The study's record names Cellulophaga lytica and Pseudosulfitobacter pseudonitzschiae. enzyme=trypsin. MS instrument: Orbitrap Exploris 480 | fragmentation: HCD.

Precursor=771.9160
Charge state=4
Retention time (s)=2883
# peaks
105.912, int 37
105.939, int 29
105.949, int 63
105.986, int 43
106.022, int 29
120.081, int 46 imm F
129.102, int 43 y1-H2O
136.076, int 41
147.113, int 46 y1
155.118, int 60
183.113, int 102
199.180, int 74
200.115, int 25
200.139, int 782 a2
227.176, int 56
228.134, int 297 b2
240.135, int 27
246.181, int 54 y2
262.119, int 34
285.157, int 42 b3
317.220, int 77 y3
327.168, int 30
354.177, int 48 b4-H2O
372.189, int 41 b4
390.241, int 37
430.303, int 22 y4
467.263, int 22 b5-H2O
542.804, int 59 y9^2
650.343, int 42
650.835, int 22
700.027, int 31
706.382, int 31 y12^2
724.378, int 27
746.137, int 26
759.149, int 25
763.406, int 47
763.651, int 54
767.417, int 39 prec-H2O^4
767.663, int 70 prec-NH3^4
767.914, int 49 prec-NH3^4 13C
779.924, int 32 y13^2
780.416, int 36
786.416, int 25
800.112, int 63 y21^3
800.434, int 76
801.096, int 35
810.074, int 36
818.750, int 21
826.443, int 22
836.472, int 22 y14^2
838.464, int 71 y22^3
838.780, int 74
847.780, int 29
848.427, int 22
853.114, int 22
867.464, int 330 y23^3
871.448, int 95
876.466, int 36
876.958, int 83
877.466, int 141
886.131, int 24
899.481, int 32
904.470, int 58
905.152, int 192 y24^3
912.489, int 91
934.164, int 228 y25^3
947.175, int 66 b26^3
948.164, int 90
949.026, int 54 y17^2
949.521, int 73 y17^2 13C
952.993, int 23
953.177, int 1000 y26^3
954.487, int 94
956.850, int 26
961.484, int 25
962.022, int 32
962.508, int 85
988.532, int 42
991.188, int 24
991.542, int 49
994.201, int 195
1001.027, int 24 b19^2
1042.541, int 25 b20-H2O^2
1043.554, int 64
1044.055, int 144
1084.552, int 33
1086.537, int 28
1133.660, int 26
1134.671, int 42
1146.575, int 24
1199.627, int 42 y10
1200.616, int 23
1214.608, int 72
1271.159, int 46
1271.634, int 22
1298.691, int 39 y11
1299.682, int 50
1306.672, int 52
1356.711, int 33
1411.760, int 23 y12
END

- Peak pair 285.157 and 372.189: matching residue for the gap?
  Peak-to-peak difference 87.032; matches serine (S), residue mass 87.032.

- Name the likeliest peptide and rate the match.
  NLGSISDMTRLPGALFIVDTMREHIAVK - 99%

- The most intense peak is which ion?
  m/z 953.177, ion y26^3, the last 26 residues (GSISDMTRLPGALFIVDTMREHIAVK), charge 3+.